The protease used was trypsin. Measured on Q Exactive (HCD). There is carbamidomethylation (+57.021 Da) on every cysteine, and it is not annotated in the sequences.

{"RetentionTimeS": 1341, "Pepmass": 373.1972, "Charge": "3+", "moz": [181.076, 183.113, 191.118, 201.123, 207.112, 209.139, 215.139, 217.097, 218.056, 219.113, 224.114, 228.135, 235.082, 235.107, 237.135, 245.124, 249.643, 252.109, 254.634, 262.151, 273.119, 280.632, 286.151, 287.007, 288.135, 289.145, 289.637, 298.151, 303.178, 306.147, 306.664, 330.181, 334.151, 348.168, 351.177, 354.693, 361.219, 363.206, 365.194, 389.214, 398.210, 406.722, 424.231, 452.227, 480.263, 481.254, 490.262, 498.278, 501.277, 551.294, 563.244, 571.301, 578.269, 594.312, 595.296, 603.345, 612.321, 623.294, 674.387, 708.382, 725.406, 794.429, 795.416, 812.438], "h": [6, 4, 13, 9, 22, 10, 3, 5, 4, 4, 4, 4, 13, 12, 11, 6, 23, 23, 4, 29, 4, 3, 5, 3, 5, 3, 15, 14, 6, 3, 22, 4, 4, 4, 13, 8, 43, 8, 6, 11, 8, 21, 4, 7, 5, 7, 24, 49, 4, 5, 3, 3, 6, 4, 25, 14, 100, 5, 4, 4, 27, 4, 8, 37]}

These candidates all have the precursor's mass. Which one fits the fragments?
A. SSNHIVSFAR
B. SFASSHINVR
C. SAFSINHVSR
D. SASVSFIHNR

C, sequence SAFSINHVSR. Series b and y, matched ions: 1 for A, 6 for B, 11 for C and 1 for D.

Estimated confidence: 0.99
Ion assignments:
262.151: y2
361.219: y3
498.278: y4
249.643: y4^2
612.321: y5
306.664: y5^2
725.406: y6
363.206: y6^2
812.438: y7
406.722: y7^2
306.147: b3
245.124: y2-NH3
481.254: y4-NH3
594.312: y5-H2O
595.296: y5-NH3
298.151: y5-NH3^2
708.382: y6-NH3
354.693: y6-NH3^2
794.429: y7-H2O
795.416: y7-NH3
398.210: y7-NH3^2
288.135: b3-H2O
183.113: int SI-H2O
191.118: int AF-CO
201.123: int SI
207.112: int FS-CO
209.139: int HV-CO
217.097: int FS-H2O
219.113: int AF
224.114: int NH-CO
228.135: int IN
235.107: int FS
237.135: int HV
252.109: int NH
351.177: int NHV
365.194: int INH
452.227: int SINH